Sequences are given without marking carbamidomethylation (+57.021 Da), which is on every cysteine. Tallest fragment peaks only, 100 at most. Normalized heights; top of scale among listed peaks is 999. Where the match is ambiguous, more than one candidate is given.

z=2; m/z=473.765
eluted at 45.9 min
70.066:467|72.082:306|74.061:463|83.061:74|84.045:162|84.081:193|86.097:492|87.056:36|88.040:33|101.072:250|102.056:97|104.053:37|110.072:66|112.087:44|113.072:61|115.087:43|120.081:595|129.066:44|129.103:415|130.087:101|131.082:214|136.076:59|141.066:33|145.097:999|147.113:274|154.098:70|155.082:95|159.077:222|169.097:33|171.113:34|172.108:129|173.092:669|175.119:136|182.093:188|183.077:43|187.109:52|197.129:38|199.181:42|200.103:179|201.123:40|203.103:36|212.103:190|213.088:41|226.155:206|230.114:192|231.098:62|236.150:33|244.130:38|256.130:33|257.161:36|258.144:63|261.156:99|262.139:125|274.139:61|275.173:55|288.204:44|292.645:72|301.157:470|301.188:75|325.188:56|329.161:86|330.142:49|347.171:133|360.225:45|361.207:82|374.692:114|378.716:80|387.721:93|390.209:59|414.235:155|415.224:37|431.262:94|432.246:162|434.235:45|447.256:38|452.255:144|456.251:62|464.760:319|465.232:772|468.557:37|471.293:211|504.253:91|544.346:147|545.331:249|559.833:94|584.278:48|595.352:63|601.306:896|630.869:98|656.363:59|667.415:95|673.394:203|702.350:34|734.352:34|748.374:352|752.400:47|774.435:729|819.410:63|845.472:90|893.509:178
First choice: TATQLAVN(deam)K
How sure: almost certain
Mods: deamidation on N8
Elemental formula: C40H71N11O15
Monoisotopic mass: 945.5131 Da
Bonds covered: 8 of 8
Species: Homo sapiens
Observed mass: 945.515 Da
Residues the ladder does not order: none
Matched peaks: 72.082: imm V, 74.061: a1, 84.045: imm Q-NH3, 84.081: imm K-NH3, 86.097: imm L/I, 101.072: imm Q, 129.103: y1-H2O, 130.087: y1-NH3, 145.097: a2, 147.113: y1, 155.082: b2-H2O, 173.092: b2, 244.130: y2-H2O, 256.130: b3-H2O, 262.139: y2, 274.139: b3, 361.207: y3, 378.716: y7-H2O 2+, 387.721: y7 2+, 414.235: y8-H2O 2+, 415.224: y4-NH3, 432.246: y4, 464.760: precursor-H2O 2+, 545.331: y5, 656.363: y6-NH3, 673.394: y6, 774.435: y7, 845.472: y8

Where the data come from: The sample was obtained from Homo sapiens. The sample: material: glioblastoma cell line cells. Spectra were acquired by HCD fragmentation.